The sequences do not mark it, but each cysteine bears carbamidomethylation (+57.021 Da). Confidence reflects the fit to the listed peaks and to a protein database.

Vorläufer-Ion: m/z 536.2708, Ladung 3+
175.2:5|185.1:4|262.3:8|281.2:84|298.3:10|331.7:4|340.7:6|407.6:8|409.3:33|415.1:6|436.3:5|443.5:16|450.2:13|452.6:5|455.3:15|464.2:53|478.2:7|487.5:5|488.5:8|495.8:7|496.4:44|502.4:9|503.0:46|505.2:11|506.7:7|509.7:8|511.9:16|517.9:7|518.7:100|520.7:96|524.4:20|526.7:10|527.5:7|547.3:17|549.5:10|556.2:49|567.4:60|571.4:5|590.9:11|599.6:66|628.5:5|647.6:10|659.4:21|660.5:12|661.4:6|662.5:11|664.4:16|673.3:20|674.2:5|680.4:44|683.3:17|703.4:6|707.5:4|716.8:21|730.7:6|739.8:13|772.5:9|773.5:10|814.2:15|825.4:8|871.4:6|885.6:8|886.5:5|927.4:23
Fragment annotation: 175.2 -> y1+, 262.3 -> y2+, 409.3 -> y3+, 496.4 -> y4+, 567.4 -> y5+, 680.4 -> y6+, 518.7 -> y10++, 571.4 -> b7+, 628.5 -> b8+, 814.2 -> b10+, 407.6 -> b10++, 927.4 -> b11+, 464.2 -> b11++, 520.7 -> b12++, 556.2 -> b13++, 599.6 -> b14++, 673.3 -> b15++, 478.2 -> y4-H2O+, 662.5 -> y6-H2O+, 455.3 -> b11-H2O++, 511.9 -> b12-H2O++, 590.9 -> b14-H2O++, 664.4 -> b15-H2O++, 716.8 -> b16++ or y16-H2O++
Possible peptides:
1. RGGGGGEGEGILASFSR (prob. 0.99)
Modified residues: none; Monoisotopic mass: 1605.7859 Da; Precursor mass error: +2.9 ppm; Bond coverage: 9 of 16; Order not shown by the fragments: R1-E7, E9-G10

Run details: Sample species: Oryza sativa. Experimental condition: material: undifferentiated cultured cells; extract: tryptic digest; fraction: IEF fraction 4. Proteolytic enzyme: trypsin. What were the spectra measured on? LTQ Orbitrap. MS2 resolution: low (0.5 m/z tolerance).